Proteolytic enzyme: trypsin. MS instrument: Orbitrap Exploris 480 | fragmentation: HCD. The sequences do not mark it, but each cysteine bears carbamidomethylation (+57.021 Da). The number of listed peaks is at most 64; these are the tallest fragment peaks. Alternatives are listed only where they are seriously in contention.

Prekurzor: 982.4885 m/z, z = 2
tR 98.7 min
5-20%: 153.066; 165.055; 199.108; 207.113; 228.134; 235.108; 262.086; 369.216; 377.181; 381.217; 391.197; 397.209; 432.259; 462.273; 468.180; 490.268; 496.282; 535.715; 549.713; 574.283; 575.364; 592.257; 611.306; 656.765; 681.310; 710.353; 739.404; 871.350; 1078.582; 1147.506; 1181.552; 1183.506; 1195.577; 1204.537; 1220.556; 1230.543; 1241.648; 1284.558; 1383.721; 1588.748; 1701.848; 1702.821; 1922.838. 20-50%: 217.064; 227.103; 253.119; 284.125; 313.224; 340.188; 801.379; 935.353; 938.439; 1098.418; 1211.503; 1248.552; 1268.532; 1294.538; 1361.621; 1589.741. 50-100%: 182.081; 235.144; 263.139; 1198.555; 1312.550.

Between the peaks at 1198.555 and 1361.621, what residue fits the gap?
Observed difference: 163.066. Matching residue: tyrosine (Y). Residue mass: 163.063.

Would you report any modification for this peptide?
No, nothing to report.

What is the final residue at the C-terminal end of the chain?
Lysine (K).

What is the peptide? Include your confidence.
YVLGGIYPYHGFTDSFK (prob. 0.99)

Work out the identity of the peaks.
int LGG	228.13
a2+	235.14
b2+	263.14
y3+	381.22
int GGIY	391.20
a5+	462.27
b5+	490.27
y11++	681.31
y7+	801.38
y8+	938.44
y10+	1198.56
y11+	1361.62
y14+	1588.75
y14+ M+1	1589.74

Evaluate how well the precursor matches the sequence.
With a calculated m/z of 982.4831, the error comes to +5.5 ppm.

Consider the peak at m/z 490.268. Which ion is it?
Ion b5+ is the peak at m/z 490.268: the first 5 residues (YVLGG), charge 1+.

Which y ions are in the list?
y3, y7, y8, y10, y11 and y14.